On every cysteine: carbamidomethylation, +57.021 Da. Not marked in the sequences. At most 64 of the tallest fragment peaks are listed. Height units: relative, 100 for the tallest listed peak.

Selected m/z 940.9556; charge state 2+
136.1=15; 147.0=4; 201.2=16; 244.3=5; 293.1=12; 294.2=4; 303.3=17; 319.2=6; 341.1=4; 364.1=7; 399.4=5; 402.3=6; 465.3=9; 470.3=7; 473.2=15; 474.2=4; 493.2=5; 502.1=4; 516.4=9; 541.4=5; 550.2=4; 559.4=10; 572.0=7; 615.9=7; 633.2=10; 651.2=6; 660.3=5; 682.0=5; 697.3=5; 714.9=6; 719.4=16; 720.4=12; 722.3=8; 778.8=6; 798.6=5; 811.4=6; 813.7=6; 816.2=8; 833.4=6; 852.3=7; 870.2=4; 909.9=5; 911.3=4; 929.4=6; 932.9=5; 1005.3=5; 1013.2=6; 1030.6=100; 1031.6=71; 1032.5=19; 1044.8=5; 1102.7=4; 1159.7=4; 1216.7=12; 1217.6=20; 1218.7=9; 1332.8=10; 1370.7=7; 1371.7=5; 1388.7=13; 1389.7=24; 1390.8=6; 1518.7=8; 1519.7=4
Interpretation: AEYEGDGEPTIFVAVAGR [confident]
Mods: none
Elemental formula: C83H125N21O29
Error: +0.8 ppm
Share of listed intensity explained: 51%
Bonds covered: 11 of 17
Precursor neutral mass: 1879.897 Da
Order taken from the database: A1-E2, P9-I11, F12-V13, A16-R18
Peaks accounted for:
136.1,imm Y
201.2,b2
303.3,y3
364.1,b3
402.3,y4
465.3,a4
473.2,y5
474.2,y5+i
493.2,b4
550.2,b5
719.4,y7
722.3,b7
833.4,b8-H2O
1030.6,y10
1031.6,y10+i
1159.7,y11
1216.7,y12
1370.7,y14-H2O
1388.7,y14

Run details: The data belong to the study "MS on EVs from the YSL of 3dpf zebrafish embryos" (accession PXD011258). The specimen is from Danio rerio. Embryos dissociated with collagenase I; exosomes isolated from supernatant by ultracentrifugation; GFP-trap enrichment; nanoLC C18 100 min gradient on Orbitrap Fusion, HCD with ion trap MS2. Conditions of this sample: material: extracellular vesicles. Proteolysis: trypsin. The measurements used LTQ Orbitrap as the mass spectrometer and HCD for fragmentation. Fragment tolerance: 0.5 m/z.